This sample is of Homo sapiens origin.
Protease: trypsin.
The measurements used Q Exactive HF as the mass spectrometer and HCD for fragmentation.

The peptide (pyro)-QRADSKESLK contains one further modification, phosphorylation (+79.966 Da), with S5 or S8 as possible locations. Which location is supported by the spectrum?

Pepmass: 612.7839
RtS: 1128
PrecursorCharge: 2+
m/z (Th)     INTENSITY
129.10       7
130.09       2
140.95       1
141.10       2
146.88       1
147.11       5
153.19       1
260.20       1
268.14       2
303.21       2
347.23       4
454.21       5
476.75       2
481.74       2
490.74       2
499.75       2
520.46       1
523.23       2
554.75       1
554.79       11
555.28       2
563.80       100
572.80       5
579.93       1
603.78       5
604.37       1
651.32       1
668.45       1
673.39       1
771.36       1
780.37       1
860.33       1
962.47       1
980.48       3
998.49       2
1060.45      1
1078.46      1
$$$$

A modification at S5 accounts for y3 at 347.23 and y5 at 604.37, whereas one at S8 does not. The answer is S5, corresponding to (pyro)-QRADS(ph)KESLK.

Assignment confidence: 99%
Annotated peaks:
| m/z | ion |
|---|---|
| 563.80 | p-H3PO4^2+ |
| 129.10 | y1-H2O |
| 454.21 | b4 |
| 147.11 | y1 |
| 603.78 | p-H2O^2+ |
| 347.23 | y3 |
| 980.48 | b9-H3PO4 |
| 130.09 | y1-NH3 |
| 490.74 | b9-H3PO4^2+ |
| 523.23 | b5-H3PO4 |
| 268.14 | b2 |
| 780.37 | b7-H3PO4 |
| 1060.45 | b9-H2O |
| 673.39 | y6-H3PO4 |
| 651.32 | b6-H3PO4 |
| 260.20 | y2 |
| 771.36 | y6 |
| 604.37 | y5 |
| 860.33 | b7-H2O |
| 1078.46 | b9 |